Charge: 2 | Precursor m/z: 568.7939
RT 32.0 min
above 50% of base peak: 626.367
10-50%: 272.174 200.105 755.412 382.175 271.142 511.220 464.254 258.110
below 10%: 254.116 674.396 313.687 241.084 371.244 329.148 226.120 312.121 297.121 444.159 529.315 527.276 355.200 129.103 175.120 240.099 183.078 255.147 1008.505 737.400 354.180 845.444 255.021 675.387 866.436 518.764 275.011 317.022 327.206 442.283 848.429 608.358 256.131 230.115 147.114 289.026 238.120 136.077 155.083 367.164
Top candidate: (pyro)-QAAQEPSAVPR
Probability: 99%
Mods: cyclisation to pyroglutamate on the N-terminus | Elemental formula: C48H77N15O17 | Bond coverage: 9 of 10 | Taxon: Homo sapiens | Observed mass: 1135.573 Da
Identified fragments: 155.083 [a2+]; 175.120 [y1+]; 183.078 [b2+]; 200.105 [int(AQ)]; 226.120 [a3+]; 230.115 [int(QE-CO)]; 238.120 [int(PSA-H2O)]; 240.099 [int(QE-H2O)]; 254.116 [b3+]; 255.147 [y2-NH3+]; 256.131 [int(PSA)]; 258.110 [int(QE)]; 271.142 [int(AAQ)]; 272.174 [y2+]; 313.687 [y6++]; 329.148 [int(AQE)]; 354.180 [a4+]; 355.200 [int(PSAV)]; 371.244 [y3+]; 382.175 [b4+]; 442.283 [y4+]; 511.220 [b5+]; 529.315 [y5+]; 608.358 [y6-H2O+]; 626.367 [y6+]; 737.400 [y7-H2O+]; 755.412 [y7+]; 866.436 [y8-NH3+]

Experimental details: Origin (species): Homo sapiens. Digestion: trypsin. The data were collected using HCD fragmentation.